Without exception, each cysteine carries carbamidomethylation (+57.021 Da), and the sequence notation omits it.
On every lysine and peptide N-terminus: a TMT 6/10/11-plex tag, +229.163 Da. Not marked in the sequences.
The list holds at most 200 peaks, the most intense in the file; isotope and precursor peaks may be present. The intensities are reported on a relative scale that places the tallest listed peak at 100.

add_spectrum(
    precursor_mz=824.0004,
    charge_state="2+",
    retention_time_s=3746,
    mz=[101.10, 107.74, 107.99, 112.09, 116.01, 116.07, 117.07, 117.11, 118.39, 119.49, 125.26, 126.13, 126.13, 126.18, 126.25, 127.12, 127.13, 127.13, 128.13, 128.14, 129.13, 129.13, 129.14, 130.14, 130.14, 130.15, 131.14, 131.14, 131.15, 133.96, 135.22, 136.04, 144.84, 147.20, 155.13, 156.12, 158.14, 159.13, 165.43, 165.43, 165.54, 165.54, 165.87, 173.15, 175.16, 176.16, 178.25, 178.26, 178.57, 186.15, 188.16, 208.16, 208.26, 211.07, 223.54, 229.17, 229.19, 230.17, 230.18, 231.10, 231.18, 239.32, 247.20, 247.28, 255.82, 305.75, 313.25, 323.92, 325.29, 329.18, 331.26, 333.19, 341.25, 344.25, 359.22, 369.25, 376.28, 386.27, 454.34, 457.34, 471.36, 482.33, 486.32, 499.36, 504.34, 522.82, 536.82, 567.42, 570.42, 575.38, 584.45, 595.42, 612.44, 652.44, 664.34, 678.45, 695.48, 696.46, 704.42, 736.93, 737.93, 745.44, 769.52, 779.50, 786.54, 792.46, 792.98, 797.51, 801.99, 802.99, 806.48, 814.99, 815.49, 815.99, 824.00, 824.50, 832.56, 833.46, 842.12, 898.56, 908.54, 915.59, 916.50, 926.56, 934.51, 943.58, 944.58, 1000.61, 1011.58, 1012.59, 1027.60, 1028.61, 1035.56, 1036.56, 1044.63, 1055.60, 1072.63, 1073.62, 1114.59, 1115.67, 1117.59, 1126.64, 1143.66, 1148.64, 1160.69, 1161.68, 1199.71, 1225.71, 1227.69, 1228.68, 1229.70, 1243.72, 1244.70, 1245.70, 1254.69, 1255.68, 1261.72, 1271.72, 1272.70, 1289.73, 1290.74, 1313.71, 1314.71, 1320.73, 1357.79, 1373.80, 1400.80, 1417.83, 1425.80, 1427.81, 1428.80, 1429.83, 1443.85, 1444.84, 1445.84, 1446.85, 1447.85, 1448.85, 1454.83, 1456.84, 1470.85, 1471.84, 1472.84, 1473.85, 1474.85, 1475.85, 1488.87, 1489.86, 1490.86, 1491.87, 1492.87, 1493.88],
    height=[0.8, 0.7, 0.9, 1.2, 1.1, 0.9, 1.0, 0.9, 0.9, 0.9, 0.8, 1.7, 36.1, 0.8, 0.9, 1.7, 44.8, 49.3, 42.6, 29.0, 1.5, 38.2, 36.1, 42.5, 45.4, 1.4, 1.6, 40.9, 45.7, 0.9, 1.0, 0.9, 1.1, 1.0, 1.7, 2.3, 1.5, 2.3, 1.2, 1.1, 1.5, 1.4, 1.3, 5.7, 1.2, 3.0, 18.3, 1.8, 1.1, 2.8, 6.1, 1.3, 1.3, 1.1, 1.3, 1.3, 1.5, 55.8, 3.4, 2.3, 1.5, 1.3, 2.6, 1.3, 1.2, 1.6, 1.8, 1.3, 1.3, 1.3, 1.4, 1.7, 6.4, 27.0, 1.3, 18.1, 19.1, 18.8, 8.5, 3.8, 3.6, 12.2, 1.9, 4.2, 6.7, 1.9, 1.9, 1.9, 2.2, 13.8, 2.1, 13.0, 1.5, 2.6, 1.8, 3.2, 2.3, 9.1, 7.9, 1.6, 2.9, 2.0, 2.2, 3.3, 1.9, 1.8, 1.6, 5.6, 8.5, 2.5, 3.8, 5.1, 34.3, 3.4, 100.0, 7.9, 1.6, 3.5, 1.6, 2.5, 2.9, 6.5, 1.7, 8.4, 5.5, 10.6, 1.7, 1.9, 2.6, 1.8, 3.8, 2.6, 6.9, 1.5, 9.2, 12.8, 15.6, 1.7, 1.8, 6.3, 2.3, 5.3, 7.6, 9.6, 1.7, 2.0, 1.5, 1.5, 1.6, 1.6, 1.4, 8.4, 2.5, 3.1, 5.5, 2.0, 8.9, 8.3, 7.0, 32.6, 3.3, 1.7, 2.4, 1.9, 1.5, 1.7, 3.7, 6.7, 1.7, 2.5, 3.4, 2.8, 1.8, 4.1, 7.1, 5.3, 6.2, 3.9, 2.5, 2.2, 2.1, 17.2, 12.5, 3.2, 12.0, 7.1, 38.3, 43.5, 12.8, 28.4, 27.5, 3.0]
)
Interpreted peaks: 376.28 (y1 +K); 504.34 (y2 +Q); 575.38 (y3 +A); 704.42 (y4 +E); 833.46 (y5 +E); 934.51 (y6 +T); 1035.56 (y7 +T); 1148.64 (y8 +L); 1261.72 (y9 +I); 386.27 (b1 +R); 499.36 (b2 +I); 612.44 (b3 +L); 943.58 (b6 +TTE); 1072.63 (b7 +E); 536.82 (b7^2); 1143.66 (b8 +A); 1271.72 (b9 +Q); 486.32 (y2-18); 916.50 (y6-18); 1243.72 (y9-18); 1244.70 (y9-17); 482.33 (b2-17); 595.42 (b3-17); 695.48 (b4-18); 696.46 (b4-17); 797.51 (b5-17); 926.56 (b6-17); 1055.60 (b7-17); 1126.64 (b8-17); 1254.69 (b9-17); 471.36 (a2); 584.45 (a3); 915.59 (a6); 1044.63 (a7); 1115.67 (a8); 814.99 (prec-18^2); 815.49 (prec-17^2); 824.00 (prec^2); 112.09 (Imm-R-17); 230.17 (intact tag); 126.13 (tag reporter); 126.13 (tag reporter); 127.12 (tag reporter); 127.13 (tag reporter); 127.13 (tag reporter); 128.13 (tag reporter); 128.14 (tag reporter); 129.13 (tag reporter); 129.13 (tag reporter); 129.14 (tag reporter); 130.14 (tag reporter); 130.14 (tag reporter); 130.15 (tag reporter); 131.14 (tag reporter); 131.14 (tag reporter); 131.15 (tag reporter); 231.18 (intact tag 13C); 815.99 (prec-17^2 13C); 824.50 (prec^2 13C); 944.58 (b6 13C); 1036.56 (y7 13C); 1073.62 (b7 13C); 1245.70 (y9-17 13C)
Proposed sequence: RILTTEEAQK 99%
Error: +5.7 ppm
Cleavages seen: 9 of 9
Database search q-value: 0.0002
Species: Desulfitobacterium hafniense
Residues the ladder does not order: none

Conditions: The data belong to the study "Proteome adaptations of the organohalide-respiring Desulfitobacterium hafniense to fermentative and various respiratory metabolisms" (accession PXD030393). Sample origin: Desulfitobacterium hafniense DCB-2. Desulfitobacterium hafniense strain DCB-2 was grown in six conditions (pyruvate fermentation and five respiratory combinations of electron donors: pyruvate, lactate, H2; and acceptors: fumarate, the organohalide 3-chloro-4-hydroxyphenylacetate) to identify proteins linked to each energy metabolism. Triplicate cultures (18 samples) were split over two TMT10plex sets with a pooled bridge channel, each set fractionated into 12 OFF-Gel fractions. The enzyme used for digestion was trypsin. Acquired on Orbitrap Fusion Lumos with HCD.